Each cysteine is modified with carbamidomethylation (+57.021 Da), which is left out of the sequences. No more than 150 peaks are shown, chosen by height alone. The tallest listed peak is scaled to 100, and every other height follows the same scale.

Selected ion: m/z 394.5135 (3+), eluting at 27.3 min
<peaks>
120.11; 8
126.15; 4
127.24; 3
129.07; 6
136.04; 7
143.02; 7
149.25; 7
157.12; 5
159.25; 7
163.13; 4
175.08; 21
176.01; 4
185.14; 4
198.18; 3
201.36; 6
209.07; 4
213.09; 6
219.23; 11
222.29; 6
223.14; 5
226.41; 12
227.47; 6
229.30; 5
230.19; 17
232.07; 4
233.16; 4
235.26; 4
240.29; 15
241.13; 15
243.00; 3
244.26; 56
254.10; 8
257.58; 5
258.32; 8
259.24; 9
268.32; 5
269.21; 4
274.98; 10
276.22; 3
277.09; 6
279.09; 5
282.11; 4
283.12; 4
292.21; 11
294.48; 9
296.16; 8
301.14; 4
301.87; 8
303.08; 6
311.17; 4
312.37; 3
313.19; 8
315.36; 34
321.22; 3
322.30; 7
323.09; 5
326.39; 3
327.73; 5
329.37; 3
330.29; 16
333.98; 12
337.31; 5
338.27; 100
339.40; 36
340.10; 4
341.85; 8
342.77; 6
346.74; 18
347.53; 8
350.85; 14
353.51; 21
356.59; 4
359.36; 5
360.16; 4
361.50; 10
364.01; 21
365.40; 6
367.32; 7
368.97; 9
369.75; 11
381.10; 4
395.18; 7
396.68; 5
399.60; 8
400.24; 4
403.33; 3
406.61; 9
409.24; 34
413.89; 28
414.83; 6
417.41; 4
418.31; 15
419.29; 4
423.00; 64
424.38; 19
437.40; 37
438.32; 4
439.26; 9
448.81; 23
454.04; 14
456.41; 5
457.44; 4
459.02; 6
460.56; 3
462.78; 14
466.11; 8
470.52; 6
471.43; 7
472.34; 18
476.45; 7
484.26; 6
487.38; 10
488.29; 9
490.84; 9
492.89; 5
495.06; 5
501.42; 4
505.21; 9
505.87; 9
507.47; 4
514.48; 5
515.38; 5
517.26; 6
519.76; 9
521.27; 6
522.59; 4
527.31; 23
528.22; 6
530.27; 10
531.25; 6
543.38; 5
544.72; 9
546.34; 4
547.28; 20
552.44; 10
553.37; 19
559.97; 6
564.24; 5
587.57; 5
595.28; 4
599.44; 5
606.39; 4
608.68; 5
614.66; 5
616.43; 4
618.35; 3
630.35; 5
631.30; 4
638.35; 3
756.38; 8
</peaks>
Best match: KEPDCDVYR
Estimated probability: 0.99
Theoretical neutral mass: 1180.5183 Da
Backbone bonds with an ion: 6 of 8
Peaks accounted for: [(175.08, "y1"), (230.19, "a2"), (240.29, "b2-H2O"), (315.36, "b5 2+"), (338.27, "y2"), (423.00, "b7 2+"), (437.40, "y3"), (438.32, "y3 iso1"), (462.78, "y7 2+"), (527.31, "y8 2+"), (552.44, "y4"), (630.35, "b5")]

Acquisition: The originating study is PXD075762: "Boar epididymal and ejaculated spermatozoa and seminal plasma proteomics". Taxonomy: Sus scrofa domesticus. The study characterises the proteomes of boar epididymal spermatozoa, ejaculated spermatozoa and seminal plasma to identify seminal plasma proteins bound to ejaculated sperm. Pooled samples from several boars were separated by SDS-PAGE into 20 gel bands each, and each band was analysed by nanoLC-MS/MS, in technical triplicate for the sperm samples. Experimental condition: strain: Pietrain; material: ejaculated spermatozoa; health: mature fertile; fraction: gel band 19; extract: SDS extraction, SDS-PAGE in-gel tryptic digest. The proteins had been digested by trypsin. Setup: LTQ Orbitrap Velos, CID. MS2 resolution: low (0.5 m/z tolerance).